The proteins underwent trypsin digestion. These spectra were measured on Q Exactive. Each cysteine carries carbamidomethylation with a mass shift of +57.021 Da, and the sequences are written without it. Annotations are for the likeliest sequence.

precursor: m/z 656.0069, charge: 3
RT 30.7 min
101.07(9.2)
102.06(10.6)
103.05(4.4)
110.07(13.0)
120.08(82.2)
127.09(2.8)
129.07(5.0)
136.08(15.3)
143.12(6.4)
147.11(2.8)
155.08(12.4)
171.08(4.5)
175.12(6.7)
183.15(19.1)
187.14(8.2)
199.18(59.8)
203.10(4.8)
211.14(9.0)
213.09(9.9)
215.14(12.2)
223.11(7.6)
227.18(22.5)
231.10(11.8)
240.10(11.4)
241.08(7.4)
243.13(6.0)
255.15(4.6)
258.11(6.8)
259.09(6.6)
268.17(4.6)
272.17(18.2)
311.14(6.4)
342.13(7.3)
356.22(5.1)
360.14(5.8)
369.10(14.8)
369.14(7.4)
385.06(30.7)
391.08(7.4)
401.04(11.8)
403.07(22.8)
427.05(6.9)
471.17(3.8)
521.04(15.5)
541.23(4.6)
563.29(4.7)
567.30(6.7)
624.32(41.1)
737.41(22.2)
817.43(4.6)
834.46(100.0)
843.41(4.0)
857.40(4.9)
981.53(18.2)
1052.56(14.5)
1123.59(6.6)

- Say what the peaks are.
  Imm-Q at 101.07, Imm-E at 102.06, Imm-H at 110.07, Imm-F at 120.08, y1 at 175.12, PL-CO internal at 183.15, a2 at 199.18, ET-CO internal at 203.10, PL internal at 211.14, ET-H2O internal at 213.09, LE-CO internal at 215.14, b2 at 227.18, ET internal at 231.10, EQ-H2O internal at 240.10, EE-H2O internal at 241.08, LE internal at 243.13, y2-NH3 at 255.15, EQ internal at 258.11, EE internal at 259.09, PLG internal at 268.17, y2 at 272.17, ETE-H2O internal at 342.13, b3 at 356.22, ETE internal at 360.14, PLGGTH internal at 563.29, y5 at 567.30, y6 at 624.32, y7 at 737.41, y8-NH3 at 817.43, y8 at 834.46, b7 at 843.41, y9 at 981.53, y10 at 1052.56, y11 at 1123.59

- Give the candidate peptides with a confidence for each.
  LLETEEQAAFPLGGTHPR (99%)

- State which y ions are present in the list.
  y1, y2, y5, y6, y7, y8, y9, y10 and y11.

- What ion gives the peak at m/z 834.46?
  m/z 834.46, ion y8, the last 8 residues (PLGGTHPR), charge 1+.

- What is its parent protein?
  Amine oxidase (G6PC1, F7DLT3), residues 596 to 613 (other genes whose proteins hold it: 2).